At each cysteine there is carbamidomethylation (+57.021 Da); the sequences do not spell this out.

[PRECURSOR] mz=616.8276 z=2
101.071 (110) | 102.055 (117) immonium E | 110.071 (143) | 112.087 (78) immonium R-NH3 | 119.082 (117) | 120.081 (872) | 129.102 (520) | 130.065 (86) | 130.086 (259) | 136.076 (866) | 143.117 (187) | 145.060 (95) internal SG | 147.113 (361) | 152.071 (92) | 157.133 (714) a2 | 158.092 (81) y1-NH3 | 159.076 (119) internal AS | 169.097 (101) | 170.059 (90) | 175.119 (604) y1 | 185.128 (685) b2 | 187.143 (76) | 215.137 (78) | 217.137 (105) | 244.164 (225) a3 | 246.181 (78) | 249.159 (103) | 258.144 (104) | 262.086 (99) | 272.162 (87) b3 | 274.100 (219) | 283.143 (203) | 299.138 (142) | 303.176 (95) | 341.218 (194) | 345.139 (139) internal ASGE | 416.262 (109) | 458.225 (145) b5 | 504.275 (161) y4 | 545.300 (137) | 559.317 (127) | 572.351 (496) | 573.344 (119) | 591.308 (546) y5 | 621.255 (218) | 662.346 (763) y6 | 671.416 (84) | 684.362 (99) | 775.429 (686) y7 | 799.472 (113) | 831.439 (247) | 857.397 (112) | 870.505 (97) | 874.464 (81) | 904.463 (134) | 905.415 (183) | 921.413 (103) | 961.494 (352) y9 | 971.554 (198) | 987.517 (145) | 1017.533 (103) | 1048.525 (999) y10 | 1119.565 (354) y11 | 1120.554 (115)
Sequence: IASGELASSLER, 99%
Modifications: none | Share of listed intensity explained: 46% | Backbone bonds with an ion: 8 of 11 | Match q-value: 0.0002 | Species: Marchantia polymorpha | Precursor neutral mass: 1231.641 Da

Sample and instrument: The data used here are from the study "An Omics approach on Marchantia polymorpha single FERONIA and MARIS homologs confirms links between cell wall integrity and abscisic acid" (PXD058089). The material is from Marchantia polymorpha. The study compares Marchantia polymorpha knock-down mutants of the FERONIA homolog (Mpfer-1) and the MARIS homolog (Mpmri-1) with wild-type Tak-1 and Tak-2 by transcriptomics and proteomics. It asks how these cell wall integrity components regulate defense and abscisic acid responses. Protein digestion was performed with trypsin. Instrument = Q Exactive Plus; fragmentation = HCD.